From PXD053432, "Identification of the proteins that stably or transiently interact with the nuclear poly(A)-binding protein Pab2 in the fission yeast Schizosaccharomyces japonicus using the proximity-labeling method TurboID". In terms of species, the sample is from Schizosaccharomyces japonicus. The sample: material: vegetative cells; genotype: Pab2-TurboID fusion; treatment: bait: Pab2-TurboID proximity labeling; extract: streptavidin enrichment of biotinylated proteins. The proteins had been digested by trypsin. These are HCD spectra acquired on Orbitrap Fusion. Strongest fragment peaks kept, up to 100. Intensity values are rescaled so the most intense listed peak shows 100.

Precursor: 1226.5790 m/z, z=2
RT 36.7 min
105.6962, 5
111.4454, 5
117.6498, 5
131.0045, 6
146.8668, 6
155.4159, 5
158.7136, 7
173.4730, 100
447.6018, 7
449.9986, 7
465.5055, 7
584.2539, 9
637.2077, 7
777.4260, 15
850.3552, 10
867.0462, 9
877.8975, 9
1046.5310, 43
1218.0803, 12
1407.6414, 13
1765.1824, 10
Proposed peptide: SVEMHHESLEAGVPGDNVGFNVK
Est. probability: 60%
Could also be: -
Neutral mass: 2451.143 Da
Fragment annotation: [(777.4260, "y7"), (1046.5310, "y10"), (584.2539, "b5"), (850.3552, "b7"), (1218.0803, "precursor-NH3++")]